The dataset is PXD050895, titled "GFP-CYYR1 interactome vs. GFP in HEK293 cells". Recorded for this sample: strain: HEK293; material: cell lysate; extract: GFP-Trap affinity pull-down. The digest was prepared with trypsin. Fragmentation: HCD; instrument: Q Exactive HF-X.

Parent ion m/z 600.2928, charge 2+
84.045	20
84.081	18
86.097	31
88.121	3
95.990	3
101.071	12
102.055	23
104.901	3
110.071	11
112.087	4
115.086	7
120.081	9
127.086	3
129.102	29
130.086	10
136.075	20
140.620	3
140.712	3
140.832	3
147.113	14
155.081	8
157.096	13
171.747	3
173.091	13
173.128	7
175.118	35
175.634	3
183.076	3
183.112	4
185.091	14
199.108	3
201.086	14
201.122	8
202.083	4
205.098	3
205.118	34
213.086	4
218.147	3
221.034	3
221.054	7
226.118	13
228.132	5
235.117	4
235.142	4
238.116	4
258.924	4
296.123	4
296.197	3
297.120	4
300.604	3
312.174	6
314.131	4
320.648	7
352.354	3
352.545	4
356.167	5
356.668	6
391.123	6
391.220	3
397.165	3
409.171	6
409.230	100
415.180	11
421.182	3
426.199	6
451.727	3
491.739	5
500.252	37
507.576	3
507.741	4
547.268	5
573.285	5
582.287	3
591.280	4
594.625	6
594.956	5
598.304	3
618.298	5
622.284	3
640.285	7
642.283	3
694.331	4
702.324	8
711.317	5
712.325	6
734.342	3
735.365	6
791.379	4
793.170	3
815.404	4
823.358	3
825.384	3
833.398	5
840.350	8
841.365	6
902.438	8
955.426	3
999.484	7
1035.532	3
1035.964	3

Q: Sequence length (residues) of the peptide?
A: A total of 10 residues.

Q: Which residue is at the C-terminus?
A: That is arginine (R).

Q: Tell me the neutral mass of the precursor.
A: 1198.571 Da, found by subtracting 1.00728 from the m/z and multiplying the difference by 2.

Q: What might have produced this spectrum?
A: EAPSIENHFR
Confidence in the match: 99%
Competing matches: none close

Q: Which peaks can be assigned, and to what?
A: 500.252 is y8^2, 175.118 is y1, 86.097 is L/I immonium, 102.055 is a1, 84.045 is E-H2O immonium, 201.086 is b2, 173.091 is a2, 110.071 is H immonium, 120.081 is F immonium, 702.324 is y5, 902.438 is y7, 999.484 is y8, 573.285 is y4, 491.739 is y8-NH3^2, 112.087 is R-NH3 immonium, 591.280 is parent-H2O^2, 815.404 is y6, 451.727 is y7^2, 183.076 is b2-H2O

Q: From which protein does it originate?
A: Mitochondrial protein C2orf69 (C2orf69, Q8N8R5), residues 371 to 380.

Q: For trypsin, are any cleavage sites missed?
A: None were missed.